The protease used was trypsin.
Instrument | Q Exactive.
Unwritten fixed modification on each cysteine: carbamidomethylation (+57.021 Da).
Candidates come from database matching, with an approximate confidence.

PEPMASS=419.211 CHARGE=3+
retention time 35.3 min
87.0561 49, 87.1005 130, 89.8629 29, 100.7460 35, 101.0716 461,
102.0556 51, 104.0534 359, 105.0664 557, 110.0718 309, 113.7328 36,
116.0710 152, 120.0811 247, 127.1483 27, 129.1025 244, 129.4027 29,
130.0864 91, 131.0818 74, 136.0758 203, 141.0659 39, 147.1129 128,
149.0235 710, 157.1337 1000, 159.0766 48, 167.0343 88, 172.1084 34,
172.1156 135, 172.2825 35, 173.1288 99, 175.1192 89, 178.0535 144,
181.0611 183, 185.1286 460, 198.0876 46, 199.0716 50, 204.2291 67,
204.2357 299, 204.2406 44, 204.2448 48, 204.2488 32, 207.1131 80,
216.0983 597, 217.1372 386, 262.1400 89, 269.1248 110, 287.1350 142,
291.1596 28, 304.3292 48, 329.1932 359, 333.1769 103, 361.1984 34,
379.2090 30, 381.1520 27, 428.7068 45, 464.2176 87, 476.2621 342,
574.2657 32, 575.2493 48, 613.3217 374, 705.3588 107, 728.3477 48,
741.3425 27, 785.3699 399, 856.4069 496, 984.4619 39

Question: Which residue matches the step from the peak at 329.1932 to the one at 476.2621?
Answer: gap=147.0689; residue=phenylalanine (F); residue mass=147.0684

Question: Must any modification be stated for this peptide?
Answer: None to report.

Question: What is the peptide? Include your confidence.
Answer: LASQAGDHFGRP
ID confidence: 99%

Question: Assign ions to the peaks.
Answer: 101.0716 is Imm-Q, 110.0718 is Imm-H, 116.0710 is y(1), 120.0811 is Imm-F, 157.1337 is a(2), 185.1286 is b(2), 269.1248 is int. ASQ-H2O, 287.1350 is int. ASQ, 329.1932 is y(3), 361.1984 is int. FGR, 381.1520 is int. AGDH, 428.7068 is y(8)^2, 464.2176 is b(9)^2, 476.2621 is y(4), 613.3217 is y(5), 728.3477 is y(6), 785.3699 is y(7), 856.4069 is y(8), 984.4619 is b(10)

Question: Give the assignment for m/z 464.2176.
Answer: The annotation at m/z 464.2176 is b(9)^2, which stands for the first 9 residues (LASQAGDHF), charge 2+.

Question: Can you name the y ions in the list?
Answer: y1, y3, y4, y5, y6, y7 and y8.

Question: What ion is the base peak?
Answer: What appears at m/z 157.1337 is a(2), namely the first 2 residues (LA), charge 1+, minus CO.